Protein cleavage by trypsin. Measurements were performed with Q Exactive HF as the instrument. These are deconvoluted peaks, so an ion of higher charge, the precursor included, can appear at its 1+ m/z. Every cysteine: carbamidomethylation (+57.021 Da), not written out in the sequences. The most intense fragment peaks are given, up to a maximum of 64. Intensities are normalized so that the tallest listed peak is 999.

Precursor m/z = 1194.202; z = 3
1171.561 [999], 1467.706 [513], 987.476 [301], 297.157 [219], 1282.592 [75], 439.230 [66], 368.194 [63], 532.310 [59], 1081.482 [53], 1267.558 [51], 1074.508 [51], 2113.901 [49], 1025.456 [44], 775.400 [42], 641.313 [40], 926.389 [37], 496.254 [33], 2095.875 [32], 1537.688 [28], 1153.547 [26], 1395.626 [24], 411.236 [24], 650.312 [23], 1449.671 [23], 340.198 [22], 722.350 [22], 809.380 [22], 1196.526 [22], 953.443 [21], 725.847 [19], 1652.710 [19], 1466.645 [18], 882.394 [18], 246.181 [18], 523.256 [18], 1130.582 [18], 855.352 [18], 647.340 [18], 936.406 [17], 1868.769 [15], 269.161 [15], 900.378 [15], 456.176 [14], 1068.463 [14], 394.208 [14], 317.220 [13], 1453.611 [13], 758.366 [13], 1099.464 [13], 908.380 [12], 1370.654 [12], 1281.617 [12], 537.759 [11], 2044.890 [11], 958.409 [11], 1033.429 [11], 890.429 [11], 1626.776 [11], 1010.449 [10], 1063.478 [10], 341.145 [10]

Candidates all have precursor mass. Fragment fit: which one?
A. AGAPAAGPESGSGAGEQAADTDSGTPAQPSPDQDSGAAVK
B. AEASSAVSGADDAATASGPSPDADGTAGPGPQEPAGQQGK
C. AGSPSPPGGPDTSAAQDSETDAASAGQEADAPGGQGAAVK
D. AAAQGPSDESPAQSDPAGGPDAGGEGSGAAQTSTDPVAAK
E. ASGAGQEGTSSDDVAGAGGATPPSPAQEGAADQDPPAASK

A
The counts of b and y ions that match are 29 for A, 0 for B, 2 for C, 1 for D and 0 for E.

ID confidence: high, 99%
Fragment annotation: y_2 at 246.181, y_3 at 317.220, y_6 at 532.310, y_7 at 647.340, y_8 at 775.400, y_9 at 890.429, y_10 at 987.476, y_11 at 1074.508, y_11²⁺ at 537.759, y_12 at 1171.561, y_13²⁺ at 650.312, y_14 at 1370.654, y_15 at 1467.706, b_4 at 297.157, b_5 at 368.194, b_6 at 439.230, b_7 at 496.254, b_9 at 722.350, b_10 at 809.380, b_12 at 953.443, b_13 at 1010.449, b_14 at 1081.482, b_16 at 1267.558, b_17 at 1395.626, b_18 at 1466.645, b_19 at 1537.688, b_20 at 1652.710, b_22 at 1868.769, b_25 at 2113.901, y_8-NH3 at 758.366, y_12-H2O at 1153.547, y_13-H2O at 1281.617, y_13-NH3 at 1282.592, y_13-H2O²⁺ at 641.313, y_15-NH3²⁺ at 725.847, b_14-H2O at 1063.478, b_25-H2O at 2095.875, a_4 at 269.161, a_5 at 340.198, a_6 at 411.236, int(PDQ) at 341.145, int(PAQP) at 394.208, int(PDQD) at 456.176, int(PAAGPE) at 523.256